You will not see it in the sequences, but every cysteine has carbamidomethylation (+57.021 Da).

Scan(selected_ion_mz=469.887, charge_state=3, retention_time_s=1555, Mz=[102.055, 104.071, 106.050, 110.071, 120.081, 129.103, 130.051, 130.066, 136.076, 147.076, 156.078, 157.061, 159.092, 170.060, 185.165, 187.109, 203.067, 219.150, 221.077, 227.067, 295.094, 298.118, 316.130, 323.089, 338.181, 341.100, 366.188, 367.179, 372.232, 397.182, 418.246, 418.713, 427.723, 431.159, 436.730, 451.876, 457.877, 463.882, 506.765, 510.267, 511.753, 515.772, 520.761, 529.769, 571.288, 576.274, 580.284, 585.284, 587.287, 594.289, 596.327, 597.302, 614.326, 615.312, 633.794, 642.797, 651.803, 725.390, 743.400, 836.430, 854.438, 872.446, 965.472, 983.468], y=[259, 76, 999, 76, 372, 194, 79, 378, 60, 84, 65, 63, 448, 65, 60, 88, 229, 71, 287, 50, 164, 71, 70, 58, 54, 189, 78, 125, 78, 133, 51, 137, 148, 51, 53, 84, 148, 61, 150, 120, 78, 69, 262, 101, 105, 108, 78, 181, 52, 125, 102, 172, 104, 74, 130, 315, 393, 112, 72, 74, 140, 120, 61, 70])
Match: EERLSKEWEDS (confidence 0.99)
Modifications: none; Monoisotopic mass: 1406.6314 Da; Explained intensity: 55%; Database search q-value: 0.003; Source protein: Chromogranin-A (CHGA, P10645); Order not shown by the fragments: E1-S5
Peak identities: 106.050 is y1+, 221.077 is y2+, 615.312 is b5+, 743.400 is b6+, 872.446 is b7+, 436.730 is b7++, 529.769 is b8++, 594.289 is b9++, 651.803 is b10++, 203.067 is y2-H2O+, 397.182 is b3-H2O+, 510.267 is b4-H2O+, 597.302 is b5-H2O+, 725.390 is b6-H2O+, 854.438 is b7-H2O+, 427.723 is b7-H2O++, 520.761 is b8-H2O++, 585.284 is b9-H2O++, 642.797 is b10-H2O++, 102.055 is a1+, 463.882 is precursor-H2O+++, 298.118 is internal EW-H2O, 316.130 is internal EW, 431.159 is internal WED, 159.092 is imm W

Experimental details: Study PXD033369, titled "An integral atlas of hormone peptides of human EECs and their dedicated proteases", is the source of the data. The sample is from Homo sapiens. Human ileum-derived organoids with doxycycline-inducible NEUROG3 were differentiated into enteroendocrine cells to study prohormone processing. CRISPR-Cas9 knockouts of hormone-processing proteases (PCSK1, PCSK2, PCSK1/PCSK2, CPE, CPB1 and others) were compared with parental and wild-type sibling clones by peptidomics of intracellular lysates and stimulated secretomes, in technical triplicates. Sample conditions: genotype: wild type. Data were acquired on peptides that had not been treated with a protease. Acquisition instrument: Orbitrap Exploris 480.